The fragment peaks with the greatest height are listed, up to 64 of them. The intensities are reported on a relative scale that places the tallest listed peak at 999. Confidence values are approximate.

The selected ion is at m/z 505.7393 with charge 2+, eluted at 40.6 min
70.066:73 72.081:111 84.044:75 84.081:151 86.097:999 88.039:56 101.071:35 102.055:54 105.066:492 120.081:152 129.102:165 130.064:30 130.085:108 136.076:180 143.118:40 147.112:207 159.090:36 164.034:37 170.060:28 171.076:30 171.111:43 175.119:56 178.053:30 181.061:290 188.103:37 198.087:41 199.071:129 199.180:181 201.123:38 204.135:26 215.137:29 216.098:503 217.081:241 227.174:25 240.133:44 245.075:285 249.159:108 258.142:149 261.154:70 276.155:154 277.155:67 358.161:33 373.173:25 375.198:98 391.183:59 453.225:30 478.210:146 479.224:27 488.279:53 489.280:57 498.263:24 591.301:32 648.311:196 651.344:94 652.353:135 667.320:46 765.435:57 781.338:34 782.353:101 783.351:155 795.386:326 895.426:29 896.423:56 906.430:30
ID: SQFGLSDEK
Confidence: 90%
Other contenders: none
Modifications: none; Error: -7.5 ppm; Cleavages seen: 7 of 8; Protein match: L-2-aminoadipate reductase (LYS2, P07702); Protein's organism: Saccharomyces cerevisiae; Stretches of unproven order: S1-Q2
Annotation: y1 147.112, y2 276.155, y3 391.183, y4 478.210, y5 591.301, y6 648.311, y7 795.386, b2 216.098, y1-H2O 129.102, y1-NH3 130.085, y2-H2O 258.142, y3-H2O 373.173, y8-NH3 906.430, y8-H2O^2+ 453.225, b2-H2O 198.087, b2-NH3 199.071, a2 188.103, internal GL-CO 143.118, internal GL 171.111, internal LS 201.123, internal DE-CO 217.081, internal DE 245.075, imm E-H2O 84.044, imm K-NH3 84.081, imm L/I 86.097, imm D 88.039, imm Q 101.071, imm E 102.055, imm F 120.081

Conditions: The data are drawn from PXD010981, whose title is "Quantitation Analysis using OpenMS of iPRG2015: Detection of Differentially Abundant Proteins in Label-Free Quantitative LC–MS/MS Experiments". The sample is from Saccharomyces cerevisiae. Benchmark study testing how statistical analysis affects the detection of differentially abundant proteins in label-free LC-MS/MS. Four samples with a constant yeast tryptic digest background were spiked with six proteins at different known amounts, and each sample was analysed in three acquisitions. This project holds the OpenMS analysis exported to mzTab. Sample details: strain: S288c (ATCC 204508); material: tryptic digest of whole cells with spiked-in protein digests; spike-in mixture: sample 1. Proteins were subjected to digestion with trypsin. Spectra were acquired by HCD fragmentation; the instrument was Q Exactive.